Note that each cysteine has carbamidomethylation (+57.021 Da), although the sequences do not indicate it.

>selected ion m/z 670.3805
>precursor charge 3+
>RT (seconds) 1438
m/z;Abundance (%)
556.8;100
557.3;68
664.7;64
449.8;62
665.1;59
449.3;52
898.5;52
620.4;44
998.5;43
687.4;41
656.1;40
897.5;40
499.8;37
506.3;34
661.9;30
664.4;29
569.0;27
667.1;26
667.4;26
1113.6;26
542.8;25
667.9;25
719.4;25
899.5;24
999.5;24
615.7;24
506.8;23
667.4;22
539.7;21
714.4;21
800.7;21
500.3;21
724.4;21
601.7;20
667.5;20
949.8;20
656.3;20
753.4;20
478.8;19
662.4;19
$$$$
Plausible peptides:
#1 IANRVTDKLTPIHDRIF, 90%
Calculated monoisotopic mass: 2008.1218 Da; Mass error: -1.1 ppm; Share of listed intensity explained: 42%; Measured neutral mass: 2008.120 Da
Fragment ions: 449.8 = b8^2 | 499.8 = y8^2 | 506.3 = b9^2 | 620.4 = y10^2 | 661.9 = b12^2 | 664.7 = precursor-H2O^3 | 687.4 = y5 | 719.4 = y12-H2O^2 | 753.4 = b7-NH3 | 800.7 = y6 | 897.5 = y7 | 898.5 = b8 | 899.5 = b8 iso1 | 998.5 = y8 | 999.5 = y8 iso1

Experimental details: The material is from Homo sapiens. Conditions of this sample: material: neural retina; clinical group: healthy (no visual impairment). Protein digestion was performed with chymotrypsin. Analysis was carried out on timsTOF Pro 2. Low-resolution MS/MS; allow 0.5 m/z on fragment masses.